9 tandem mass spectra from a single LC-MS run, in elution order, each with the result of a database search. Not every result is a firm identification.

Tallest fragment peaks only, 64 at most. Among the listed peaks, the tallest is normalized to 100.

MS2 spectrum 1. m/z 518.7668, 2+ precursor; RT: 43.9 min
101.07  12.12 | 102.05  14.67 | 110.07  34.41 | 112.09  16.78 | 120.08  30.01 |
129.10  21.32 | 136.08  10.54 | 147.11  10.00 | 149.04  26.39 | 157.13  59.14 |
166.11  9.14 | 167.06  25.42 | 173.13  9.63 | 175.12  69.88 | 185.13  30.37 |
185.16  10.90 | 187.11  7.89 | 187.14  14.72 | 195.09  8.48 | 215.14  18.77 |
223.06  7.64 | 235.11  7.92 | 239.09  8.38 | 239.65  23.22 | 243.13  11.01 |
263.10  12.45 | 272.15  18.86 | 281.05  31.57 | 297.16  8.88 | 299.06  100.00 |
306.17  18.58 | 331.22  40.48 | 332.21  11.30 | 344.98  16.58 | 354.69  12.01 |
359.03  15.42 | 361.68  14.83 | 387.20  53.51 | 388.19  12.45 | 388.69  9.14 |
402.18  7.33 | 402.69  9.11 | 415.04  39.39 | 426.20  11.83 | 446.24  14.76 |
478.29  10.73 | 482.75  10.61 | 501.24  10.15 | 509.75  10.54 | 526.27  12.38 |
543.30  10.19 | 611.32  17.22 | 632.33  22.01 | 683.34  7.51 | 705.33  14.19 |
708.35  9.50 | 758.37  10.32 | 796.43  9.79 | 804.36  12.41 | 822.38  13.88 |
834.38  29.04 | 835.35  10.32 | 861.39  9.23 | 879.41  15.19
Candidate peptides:
* ALEEDFRR selected as M+1 (confidence 0.98)
PTMs: none | Formula: C44H70N14O15 | Calculated monoisotopic mass: 1034.5145 Da | Intensity explained: 32%
Assigned peaks: 175.12 is y1; 331.22 is y2; 478.29 is y3; 297.16 is y4^2; 361.68 is y5^2; 426.20 is y6^2; 482.75 is y7^2; 185.13 is b2; 861.39 is b7; 705.33 is y5-NH3; 834.38 is y6-NH3; 157.13 is a2; 509.75 is precursor-NH3^2; 102.05 is immonium E; 112.09 is immonium R-NH3; 120.08 is immonium F

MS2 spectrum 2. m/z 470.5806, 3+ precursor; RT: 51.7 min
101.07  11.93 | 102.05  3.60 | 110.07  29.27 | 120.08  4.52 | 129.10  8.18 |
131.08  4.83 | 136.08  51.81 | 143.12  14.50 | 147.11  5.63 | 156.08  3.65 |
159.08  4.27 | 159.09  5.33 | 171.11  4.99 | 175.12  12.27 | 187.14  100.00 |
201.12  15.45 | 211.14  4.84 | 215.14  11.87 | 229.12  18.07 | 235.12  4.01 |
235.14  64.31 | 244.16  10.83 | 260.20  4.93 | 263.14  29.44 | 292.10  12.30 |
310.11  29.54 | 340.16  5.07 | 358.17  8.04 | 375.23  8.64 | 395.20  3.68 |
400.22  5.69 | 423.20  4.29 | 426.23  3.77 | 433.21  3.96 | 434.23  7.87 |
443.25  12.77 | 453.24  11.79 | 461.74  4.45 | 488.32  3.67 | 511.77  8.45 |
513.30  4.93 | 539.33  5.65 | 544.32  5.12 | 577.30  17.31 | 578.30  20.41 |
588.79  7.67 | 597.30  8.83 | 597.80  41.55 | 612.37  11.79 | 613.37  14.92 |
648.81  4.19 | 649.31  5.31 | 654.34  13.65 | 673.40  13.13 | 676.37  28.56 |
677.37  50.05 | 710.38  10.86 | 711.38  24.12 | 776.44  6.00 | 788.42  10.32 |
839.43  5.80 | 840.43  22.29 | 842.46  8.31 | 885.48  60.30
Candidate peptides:
* TLGDHPDGGAITVR selected as M+1 (confidence 0.99)
PTMs: none | Formula: C59H97N19O21 | Calculated monoisotopic mass: 1407.7106 Da | Intensity explained: 39%
Assigned peaks: 175.12 is y1; 375.23 is y3; 488.32 is y4; 673.40 is y7; 788.42 is y8; 885.48 is y9; 511.77 is y10^2; 597.80 is y12^2; 654.34 is y13^2; 215.14 is b2; 434.23 is y9-H2O^2; 588.79 is y12-H2O^2; 187.14 is a2; 244.16 is a3; 310.11 is internal GDH; 423.20 is internal LGDH; 110.07 is immonium H

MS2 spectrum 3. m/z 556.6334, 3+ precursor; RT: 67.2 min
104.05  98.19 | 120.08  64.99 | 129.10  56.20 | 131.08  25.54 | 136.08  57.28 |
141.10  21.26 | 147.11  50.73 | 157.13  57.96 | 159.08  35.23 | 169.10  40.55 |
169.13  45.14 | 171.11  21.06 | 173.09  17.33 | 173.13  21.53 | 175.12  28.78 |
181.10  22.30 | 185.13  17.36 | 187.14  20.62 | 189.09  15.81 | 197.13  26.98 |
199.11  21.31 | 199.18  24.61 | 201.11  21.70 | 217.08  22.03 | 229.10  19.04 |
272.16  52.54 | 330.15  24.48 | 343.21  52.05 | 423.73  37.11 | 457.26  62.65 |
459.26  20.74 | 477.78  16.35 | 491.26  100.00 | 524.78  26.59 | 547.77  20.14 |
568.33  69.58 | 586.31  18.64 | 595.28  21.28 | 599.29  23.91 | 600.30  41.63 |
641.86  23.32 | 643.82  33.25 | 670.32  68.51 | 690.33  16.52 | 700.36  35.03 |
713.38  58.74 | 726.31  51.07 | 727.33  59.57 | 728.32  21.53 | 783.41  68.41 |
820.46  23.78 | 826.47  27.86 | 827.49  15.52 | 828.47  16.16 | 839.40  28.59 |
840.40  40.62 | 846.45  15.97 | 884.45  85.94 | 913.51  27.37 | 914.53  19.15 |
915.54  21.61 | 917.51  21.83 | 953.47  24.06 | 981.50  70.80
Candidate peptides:
* TDPAFPPNPDKAVVAK selected as M+1 (confidence 0.70)
* something else (confidence 0.30)
Assigned peaks: 147.11 is y1; 827.49 is y8; 568.33 is y11^2; 641.86 is y12^2; 783.41 is y15^2; 217.08 is b2; 840.40 is b8; 129.10 is y1-H2O; 189.09 is a2; 120.08 is immonium F

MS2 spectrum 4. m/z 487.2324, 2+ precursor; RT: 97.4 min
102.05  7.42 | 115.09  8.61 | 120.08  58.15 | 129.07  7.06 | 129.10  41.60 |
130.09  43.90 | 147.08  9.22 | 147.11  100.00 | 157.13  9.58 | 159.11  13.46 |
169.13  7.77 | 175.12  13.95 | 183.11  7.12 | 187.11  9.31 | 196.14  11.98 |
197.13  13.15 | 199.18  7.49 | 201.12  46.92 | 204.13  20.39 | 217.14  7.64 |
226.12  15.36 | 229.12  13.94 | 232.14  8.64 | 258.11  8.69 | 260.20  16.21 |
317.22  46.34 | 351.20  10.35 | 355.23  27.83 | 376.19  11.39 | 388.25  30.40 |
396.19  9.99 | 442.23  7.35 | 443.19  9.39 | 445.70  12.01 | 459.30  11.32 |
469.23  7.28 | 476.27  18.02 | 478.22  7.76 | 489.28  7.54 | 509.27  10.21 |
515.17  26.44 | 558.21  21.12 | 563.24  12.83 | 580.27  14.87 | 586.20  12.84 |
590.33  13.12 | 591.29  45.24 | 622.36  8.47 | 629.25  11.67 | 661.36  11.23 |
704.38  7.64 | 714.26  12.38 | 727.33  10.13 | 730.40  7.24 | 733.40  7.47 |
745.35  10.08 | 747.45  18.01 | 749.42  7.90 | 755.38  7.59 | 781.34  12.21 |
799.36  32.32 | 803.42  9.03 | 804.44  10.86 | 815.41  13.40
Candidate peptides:
* DLFDAAGLK, carrying an aluminium ion in place of three protons (+23.958 Da) at an undetermined site (confidence 0.90)
Assigned peaks: 147.11 is y1; 260.20 is y2; 317.22 is y3; 388.25 is y4; 459.30 is y5; 745.35 is y7; 229.12 is b2; 376.19 is b3; 515.17 is b4; 586.20 is b5; 714.26 is b7; 129.10 is y1-H2O; 130.09 is y1-NH3; 580.27 is y6-H2O; 727.33 is y7-H2O; 201.12 is a2; 558.21 is a5; 478.22 is precursor-H2O^2; 129.07 is internal AG; 120.08 is immonium F

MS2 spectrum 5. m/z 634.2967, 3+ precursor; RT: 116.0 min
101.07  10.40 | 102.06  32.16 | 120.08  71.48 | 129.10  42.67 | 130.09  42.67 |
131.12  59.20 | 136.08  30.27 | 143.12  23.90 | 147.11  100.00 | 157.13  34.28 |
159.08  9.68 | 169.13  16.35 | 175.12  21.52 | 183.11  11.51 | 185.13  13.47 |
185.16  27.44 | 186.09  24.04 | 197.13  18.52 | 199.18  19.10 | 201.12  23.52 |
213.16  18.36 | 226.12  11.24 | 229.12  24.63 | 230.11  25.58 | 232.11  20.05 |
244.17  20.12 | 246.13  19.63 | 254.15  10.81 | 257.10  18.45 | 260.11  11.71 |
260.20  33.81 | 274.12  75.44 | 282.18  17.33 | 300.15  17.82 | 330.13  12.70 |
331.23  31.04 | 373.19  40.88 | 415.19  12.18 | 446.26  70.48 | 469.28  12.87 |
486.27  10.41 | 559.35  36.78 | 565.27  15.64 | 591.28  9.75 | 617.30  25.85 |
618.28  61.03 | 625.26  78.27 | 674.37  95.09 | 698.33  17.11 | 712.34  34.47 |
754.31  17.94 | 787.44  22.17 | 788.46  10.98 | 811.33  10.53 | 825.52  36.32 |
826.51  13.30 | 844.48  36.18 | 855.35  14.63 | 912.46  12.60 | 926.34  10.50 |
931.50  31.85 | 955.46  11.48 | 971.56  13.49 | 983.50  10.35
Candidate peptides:
* LC(+57.02)VLDETDSGLDIDALK with an aluminium ion in place of three protons (+23.958 Da) (unlocalised) (confidence 0.90)
Assigned peaks: 147.11 is y1; 260.20 is y2; 331.23 is y3; 446.26 is y4; 559.35 is y5; 674.37 is y6; 844.48 is y8; 931.50 is y9; 274.12 is b2; 373.19 is b3; 486.27 is b4; 625.26 is b5; 754.31 is b6; 855.35 is b7; 129.10 is y1-H2O; 130.09 is y1-NH3; 246.13 is a2; 157.13 is internal AL-CO; 185.13 is internal AL; 185.16 is internal VL-CO; 201.12 is internal LD-CO; 213.16 is internal VL; 229.12 is internal LD; 232.11 is internal C(+57.02)V-CO; 260.11 is internal C(+57.02)V; 300.15 is internal IDA; 102.06 is immonium E

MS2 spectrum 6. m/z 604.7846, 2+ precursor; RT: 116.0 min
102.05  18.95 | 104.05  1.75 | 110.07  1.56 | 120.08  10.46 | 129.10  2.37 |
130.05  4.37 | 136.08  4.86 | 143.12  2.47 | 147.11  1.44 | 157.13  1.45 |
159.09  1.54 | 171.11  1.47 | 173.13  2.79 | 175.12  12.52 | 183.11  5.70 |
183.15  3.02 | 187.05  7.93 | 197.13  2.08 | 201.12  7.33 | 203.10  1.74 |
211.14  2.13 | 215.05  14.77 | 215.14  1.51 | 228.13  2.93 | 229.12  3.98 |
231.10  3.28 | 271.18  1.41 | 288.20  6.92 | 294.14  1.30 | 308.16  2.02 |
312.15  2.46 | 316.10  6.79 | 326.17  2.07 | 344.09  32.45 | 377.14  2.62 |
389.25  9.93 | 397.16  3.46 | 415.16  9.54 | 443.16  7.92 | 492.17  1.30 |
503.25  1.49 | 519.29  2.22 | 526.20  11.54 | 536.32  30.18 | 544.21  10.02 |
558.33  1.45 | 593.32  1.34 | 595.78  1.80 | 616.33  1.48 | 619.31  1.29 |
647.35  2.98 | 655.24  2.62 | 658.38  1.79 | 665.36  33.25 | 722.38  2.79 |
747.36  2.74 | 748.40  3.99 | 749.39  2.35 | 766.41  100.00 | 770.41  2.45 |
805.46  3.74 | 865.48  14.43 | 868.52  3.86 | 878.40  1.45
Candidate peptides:
* C(+39.99)AEVTEFTLR (confidence 0.75)
* something else (confidence 0.25)
Assigned peaks: 175.12 is y1; 288.20 is y2; 389.25 is y3; 536.32 is y4; 665.36 is y5; 766.41 is y6; 865.48 is y7; 215.05 is b2; 344.09 is b3; 443.16 is b4; 544.21 is b5; 271.18 is y2-NH3; 519.29 is y4-NH3; 647.35 is y5-H2O; 748.40 is y6-H2O; 526.20 is b5-H2O; 655.24 is b6-H2O; 187.05 is a2; 316.10 is a3; 415.16 is a4; 595.78 is precursor-H2O^2; 173.13 is internal VT-CO; 183.11 is internal VT-H2O; 197.13 is internal TL-H2O; 201.12 is internal VT; 203.10 is internal TE-CO; 215.14 is internal TL; 229.12 is internal EV; 231.10 is internal TE; 102.05 is immonium E; 120.08 is immonium F

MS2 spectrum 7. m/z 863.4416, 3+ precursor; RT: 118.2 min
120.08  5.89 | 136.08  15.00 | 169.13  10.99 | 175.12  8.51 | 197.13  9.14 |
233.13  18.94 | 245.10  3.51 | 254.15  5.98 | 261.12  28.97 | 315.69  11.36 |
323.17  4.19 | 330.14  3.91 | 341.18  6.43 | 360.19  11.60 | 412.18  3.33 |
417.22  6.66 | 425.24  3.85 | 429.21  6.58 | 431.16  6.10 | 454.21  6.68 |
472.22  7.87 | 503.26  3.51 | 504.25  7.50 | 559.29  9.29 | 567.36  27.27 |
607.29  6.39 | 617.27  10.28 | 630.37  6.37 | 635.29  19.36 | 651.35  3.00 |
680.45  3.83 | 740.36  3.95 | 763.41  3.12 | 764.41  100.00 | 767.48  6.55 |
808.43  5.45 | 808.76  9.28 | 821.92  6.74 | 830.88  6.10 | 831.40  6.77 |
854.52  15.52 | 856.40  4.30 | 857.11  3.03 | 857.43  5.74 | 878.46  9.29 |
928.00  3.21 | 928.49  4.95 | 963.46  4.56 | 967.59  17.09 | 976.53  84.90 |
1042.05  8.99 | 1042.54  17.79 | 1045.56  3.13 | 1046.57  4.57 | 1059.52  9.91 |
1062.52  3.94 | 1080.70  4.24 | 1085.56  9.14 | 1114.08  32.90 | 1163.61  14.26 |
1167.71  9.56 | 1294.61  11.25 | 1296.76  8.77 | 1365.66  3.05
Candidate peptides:
* YPVGSMPVIDPSTGEVLVDELGRR selected as M+2 (confidence 0.90)
PTMs: none | Formula: C113H184N30O37S | Calculated monoisotopic mass: 2585.3159 Da | Intensity explained: 68%
Assigned peaks: 175.12 is y1; 630.37 is y5; 315.69 is y5^2; 764.41 is y14^2; 821.92 is y15^2; 878.46 is y16^2; 928.00 is y17^2; 976.53 is y18^2; 1042.05 is y19^2; 1085.56 is y20^2; 1114.08 is y21^2; 1163.61 is y22^2; 261.12 is b2; 360.19 is b3; 417.22 is b4; 504.25 is b5; 635.29 is b6; 1059.52 is b10; 617.27 is b6-H2O; 233.13 is a2; 607.29 is a6; 857.11 is precursor-NH3^3; 169.13 is internal PV-CO; 197.13 is internal PV; 254.15 is internal PVG; 341.18 is internal PVGS; 425.24 is internal PVID; 472.22 is internal PVGSM; 136.08 is immonium Y; 1042.54 is y19^2+i

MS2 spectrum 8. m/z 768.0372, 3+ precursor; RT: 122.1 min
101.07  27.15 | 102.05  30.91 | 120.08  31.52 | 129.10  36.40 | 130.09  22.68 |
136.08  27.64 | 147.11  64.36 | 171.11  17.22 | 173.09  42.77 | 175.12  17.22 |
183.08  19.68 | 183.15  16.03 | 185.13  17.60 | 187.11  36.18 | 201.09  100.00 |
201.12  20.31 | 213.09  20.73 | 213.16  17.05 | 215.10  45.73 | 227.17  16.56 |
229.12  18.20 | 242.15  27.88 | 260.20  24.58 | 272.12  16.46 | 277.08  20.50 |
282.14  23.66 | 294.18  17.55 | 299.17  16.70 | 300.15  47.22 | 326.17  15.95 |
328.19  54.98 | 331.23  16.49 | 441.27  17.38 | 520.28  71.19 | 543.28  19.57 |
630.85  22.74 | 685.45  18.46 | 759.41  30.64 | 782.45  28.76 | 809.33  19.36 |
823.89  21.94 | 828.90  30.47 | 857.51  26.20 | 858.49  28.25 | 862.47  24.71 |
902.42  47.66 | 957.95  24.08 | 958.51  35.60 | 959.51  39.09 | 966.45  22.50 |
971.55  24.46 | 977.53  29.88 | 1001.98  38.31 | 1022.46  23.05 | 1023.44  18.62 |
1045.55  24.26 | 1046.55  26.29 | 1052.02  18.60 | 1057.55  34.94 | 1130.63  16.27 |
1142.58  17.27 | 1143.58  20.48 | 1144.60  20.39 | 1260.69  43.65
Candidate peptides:
* EAVAQFGSSDSGASLGDILGAALK, carrying a potassium ion in place of a proton (+37.956 Da) at an undetermined site (confidence 0.40)
* something else (confidence 0.60)
Assigned peaks: 147.11 is y1; 260.20 is y2; 331.23 is y3; 685.45 is y7; 857.51 is y9; 828.90 is y18^2; 902.42 is y19^2; 966.45 is y20^2; 1001.98 is y21^2; 201.09 is b2; 300.15 is b3; 129.10 is y1-H2O; 130.09 is y1-NH3; 957.95 is y20-NH3^2; 183.08 is b2-H2O; 282.14 is b3-H2O; 102.05 is a1; 173.09 is a2; 242.15 is internal AVA; 299.17 is internal VAQ; 101.07 is immonium Q; 120.08 is immonium F

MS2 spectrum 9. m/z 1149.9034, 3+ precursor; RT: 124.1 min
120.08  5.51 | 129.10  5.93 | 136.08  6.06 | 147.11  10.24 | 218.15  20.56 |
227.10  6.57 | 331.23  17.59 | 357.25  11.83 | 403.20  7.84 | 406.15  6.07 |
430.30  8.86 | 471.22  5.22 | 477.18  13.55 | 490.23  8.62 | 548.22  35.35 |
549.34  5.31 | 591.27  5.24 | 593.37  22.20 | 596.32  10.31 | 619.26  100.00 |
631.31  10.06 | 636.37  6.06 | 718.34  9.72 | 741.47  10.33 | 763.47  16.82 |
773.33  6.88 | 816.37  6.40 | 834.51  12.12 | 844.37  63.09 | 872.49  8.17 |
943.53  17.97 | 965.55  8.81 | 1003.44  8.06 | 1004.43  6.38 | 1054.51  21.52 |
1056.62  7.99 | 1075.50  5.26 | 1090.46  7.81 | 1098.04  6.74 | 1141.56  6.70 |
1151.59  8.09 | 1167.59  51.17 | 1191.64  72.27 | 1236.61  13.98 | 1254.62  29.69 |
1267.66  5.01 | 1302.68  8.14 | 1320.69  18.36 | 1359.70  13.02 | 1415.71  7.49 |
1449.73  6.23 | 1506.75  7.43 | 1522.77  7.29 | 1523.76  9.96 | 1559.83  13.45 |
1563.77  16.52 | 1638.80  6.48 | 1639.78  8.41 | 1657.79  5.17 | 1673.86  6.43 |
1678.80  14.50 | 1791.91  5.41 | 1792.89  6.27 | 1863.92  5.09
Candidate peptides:
* GN(-17.03)GHGAAAPGAPLISPSFALDGGEEPEMAGIYVIAK (confidence 0.70)
* something else (confidence 0.30)
Assigned peaks: 147.11 is y1; 218.15 is y2; 331.23 is y3; 430.30 is y4; 593.37 is y5; 763.47 is y7; 834.51 is y8; 965.55 is y9; 1191.64 is y11; 596.32 is y11^2; 1320.69 is y12; 1449.73 is y13; 1506.75 is y14; 1563.77 is y15; 1678.80 is y16; 1302.68 is y25^2; 406.15 is b5; 477.18 is b6; 548.22 is b7; 619.26 is b8; 773.33 is b10; 844.37 is b11; 471.22 is b12^2; 1054.51 is b13; 1167.59 is b14; 1254.62 is b15; 129.10 is y1-H2O; 1236.61 is b15-H2O; 1638.80 is b19-H2O; 1639.78 is b19-NH3; 816.37 is a11; 227.10 is internal EP; 403.20 is internal PSFA; 549.34 is internal PGAPLI; 631.31 is internal PSFALD; 120.08 is immonium F; 136.08 is immonium Y

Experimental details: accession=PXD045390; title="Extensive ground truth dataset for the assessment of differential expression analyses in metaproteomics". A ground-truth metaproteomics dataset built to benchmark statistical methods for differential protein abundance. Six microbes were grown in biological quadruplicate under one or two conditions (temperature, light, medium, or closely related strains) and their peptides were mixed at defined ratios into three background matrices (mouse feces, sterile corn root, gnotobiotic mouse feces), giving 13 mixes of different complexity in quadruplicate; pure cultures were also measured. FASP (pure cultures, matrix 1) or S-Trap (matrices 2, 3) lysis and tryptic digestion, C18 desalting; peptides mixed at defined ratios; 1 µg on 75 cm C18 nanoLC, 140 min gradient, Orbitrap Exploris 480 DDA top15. Protein digestion was performed with trypsin. Data were collected with HCD fragmentation on Orbitrap Exploris 480.